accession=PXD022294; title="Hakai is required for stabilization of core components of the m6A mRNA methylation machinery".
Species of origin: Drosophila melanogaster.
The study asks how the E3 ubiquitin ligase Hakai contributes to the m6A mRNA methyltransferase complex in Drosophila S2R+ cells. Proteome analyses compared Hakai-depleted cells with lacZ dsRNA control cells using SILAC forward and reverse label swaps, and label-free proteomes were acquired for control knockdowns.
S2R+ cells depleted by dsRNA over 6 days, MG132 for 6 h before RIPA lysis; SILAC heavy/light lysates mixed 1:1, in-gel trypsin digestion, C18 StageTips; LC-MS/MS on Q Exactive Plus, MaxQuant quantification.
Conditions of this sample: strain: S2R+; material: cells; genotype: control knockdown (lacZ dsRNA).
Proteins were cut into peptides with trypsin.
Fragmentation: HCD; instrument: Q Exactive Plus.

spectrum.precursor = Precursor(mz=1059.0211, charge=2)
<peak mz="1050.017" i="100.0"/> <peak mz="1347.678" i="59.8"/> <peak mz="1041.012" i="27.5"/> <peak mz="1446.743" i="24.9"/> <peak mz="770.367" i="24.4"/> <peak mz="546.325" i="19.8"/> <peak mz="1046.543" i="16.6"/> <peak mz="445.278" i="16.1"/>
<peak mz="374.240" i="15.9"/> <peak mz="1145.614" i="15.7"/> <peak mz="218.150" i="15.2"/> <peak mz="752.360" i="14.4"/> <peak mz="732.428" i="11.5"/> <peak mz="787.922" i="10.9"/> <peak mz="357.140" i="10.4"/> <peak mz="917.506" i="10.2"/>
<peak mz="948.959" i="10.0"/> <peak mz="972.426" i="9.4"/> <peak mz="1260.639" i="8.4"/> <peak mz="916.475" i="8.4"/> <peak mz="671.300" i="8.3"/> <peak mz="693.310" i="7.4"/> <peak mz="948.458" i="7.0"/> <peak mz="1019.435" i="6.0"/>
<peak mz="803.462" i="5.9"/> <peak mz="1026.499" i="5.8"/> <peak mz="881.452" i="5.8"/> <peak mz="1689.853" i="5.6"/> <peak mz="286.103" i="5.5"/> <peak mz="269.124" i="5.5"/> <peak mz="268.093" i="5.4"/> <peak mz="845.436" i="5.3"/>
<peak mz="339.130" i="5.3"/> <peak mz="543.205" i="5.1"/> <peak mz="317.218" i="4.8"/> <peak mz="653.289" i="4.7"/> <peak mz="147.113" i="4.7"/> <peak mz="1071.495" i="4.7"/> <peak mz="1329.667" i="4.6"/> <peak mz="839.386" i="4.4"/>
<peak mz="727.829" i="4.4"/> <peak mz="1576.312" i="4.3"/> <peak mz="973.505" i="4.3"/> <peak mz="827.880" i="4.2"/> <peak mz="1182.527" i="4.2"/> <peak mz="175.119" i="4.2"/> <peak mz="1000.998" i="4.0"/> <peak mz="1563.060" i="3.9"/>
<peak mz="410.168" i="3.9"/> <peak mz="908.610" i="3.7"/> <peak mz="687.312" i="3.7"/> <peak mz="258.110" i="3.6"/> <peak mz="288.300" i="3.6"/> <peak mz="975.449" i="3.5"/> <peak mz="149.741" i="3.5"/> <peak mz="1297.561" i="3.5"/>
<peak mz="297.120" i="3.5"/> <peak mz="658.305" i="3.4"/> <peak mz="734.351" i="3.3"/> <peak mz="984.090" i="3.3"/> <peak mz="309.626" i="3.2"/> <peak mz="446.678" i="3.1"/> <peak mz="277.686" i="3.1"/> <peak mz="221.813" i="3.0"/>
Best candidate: [Acetyl]-ENAADKVSDVENASVTAGVAK (75%)
What each peak is:
y1+: 147.113
y2+: 218.150
a2+: 258.110
b2-H2O+: 268.093
b2+: 286.103
y3+: 317.218
b3-H2O+: 339.130
b3+: 357.140
y4+: 374.240
b4-H2O+: 410.168
y5+: 445.278
b5+: 543.205
y6+: 546.325
b6-H2O+: 653.289
b6+: 671.300
b13++: 693.310
b14-H2O++: 727.829
y8+: 732.428
b7-H2O+: 752.360
b7+: 770.367
y16++: 787.922
y9+: 803.462
b16-H2O++: 827.880
b8-H2O+: 839.386
y17++: 845.436
y19++: 916.475
y10+: 917.506
b9+: 972.426
y11+: 1046.543
parent-H2O++: 1050.017
b10+: 1071.495
y12+: 1145.614
b11-H2O+: 1182.527
y13+: 1260.639
b12-NH3+: 1297.561
y14-H2O+: 1329.667
y14+: 1347.678
y15+: 1446.743
y17+: 1689.853